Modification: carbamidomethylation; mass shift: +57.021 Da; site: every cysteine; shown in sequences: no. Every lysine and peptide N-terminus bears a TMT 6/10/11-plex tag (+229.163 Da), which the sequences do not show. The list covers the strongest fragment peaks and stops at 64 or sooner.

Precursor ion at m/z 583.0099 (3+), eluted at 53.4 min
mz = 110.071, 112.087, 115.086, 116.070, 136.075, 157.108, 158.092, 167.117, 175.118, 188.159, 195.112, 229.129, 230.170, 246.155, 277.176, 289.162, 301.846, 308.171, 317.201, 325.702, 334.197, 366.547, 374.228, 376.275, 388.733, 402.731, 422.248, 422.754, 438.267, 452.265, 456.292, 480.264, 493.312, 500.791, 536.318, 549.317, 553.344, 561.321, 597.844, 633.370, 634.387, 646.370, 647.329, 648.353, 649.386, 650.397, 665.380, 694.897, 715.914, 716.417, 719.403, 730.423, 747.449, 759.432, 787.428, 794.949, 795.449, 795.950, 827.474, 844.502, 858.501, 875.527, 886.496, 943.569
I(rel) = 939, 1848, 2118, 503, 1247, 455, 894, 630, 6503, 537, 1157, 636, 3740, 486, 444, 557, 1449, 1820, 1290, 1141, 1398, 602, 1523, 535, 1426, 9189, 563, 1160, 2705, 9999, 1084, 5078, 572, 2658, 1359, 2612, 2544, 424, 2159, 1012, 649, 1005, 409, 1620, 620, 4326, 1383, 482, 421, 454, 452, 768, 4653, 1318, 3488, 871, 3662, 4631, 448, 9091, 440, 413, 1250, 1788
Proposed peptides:
* SYPARVPPPPPIAR, 0.99
Mods: only the fixed ones
Formula: C79[13C]4H132N21[15N]O19
Calculated mass: 1746.0144 Da
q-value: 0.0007
Source protein: Heterogeneous nuclear ribonucleoproteins C1/C2 (HNRNPC, P07910)
Residues: 138-151
Measured neutral mass: 1746.008 Da
Residues the ladder does not order: P3-A4
Fragment assignments: 175.118 [y1], 246.155 [y2], 456.292 [y4], 553.344 [y5], 277.176 [y5++], 650.397 [y6], 325.702 [y6++], 747.449 [y7], 374.228 [y7++], 844.502 [y8], 422.754 [y8++], 943.569 [y9], 634.387 [y12++], 715.914 [y13++], 317.201 [b1], 480.264 [b2], 648.353 [b4], 402.731 [b5++], 452.265 [b6++], 500.791 [b7++], 549.317 [b8++], 597.844 [b9++], 646.370 [b10++], 694.897 [b11++], 157.108 [y1-H2O], 158.092 [y1-NH3], 229.129 [y2-NH3], 536.318 [y5-NH3], 633.370 [y6-NH3], 730.423 [y7-NH3], 827.474 [y8-NH3], 787.428 [b5-NH3], 886.496 [b6-NH3], 167.117 [int(PP-CO)], 195.112 [int(PP)], 112.087 [immonium R-NH3], 136.075 [immonium Y], 230.170 [cleaved tag], 716.417 [y13++ 13C]

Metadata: Taxon: Homo sapiens. Sample conditions: strain: SK-N-SH; material: cells; extract: streptavidin enrichment of probe-labelled proteins, tryptic peptides; fraction: fraction 3. Protein cleavage by trypsin. Tandem mass spectra were obtained on Orbitrap Fusion by means of HCD fragmentation.